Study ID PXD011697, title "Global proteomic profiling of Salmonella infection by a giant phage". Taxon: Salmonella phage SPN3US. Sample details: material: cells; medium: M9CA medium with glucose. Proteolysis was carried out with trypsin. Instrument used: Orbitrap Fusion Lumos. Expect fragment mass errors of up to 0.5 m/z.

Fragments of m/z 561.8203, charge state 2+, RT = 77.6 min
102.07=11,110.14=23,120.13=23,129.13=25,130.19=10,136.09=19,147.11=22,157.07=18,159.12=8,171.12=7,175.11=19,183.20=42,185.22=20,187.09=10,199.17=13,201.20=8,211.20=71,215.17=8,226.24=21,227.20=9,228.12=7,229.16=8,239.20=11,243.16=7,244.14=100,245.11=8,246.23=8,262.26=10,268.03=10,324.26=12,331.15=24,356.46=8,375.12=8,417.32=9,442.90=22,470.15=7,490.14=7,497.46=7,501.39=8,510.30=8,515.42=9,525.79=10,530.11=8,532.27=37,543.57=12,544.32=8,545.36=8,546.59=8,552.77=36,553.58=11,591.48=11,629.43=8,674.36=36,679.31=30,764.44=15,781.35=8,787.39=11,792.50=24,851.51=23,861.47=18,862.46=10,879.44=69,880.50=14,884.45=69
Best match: RFLDFLSPK (0.99)
Modified residues: none
Molecular formula: C54H83N13O13
Calculated monoisotopic mass: 1121.6233 Da
Explained intensity: 38%
From protein: Putative tail fibre protein (SPN3US_0239, G5DEY2)
Location: 1000-1008
Taxon: Salmonella phage
Observed mass: 1121.626 Da
Assignments: 120.13 is F immonium, 129.13 is a1, 147.11 is y1, 244.14 is y2, 331.15 is y3, 417.32 is b3, 532.27 is b4, 552.77 is precursor-18^2, 679.31 is b5, 764.44 is a6, 792.50 is b6, 861.47 is b7-18, 879.44 is b7, 880.50 is b7 13C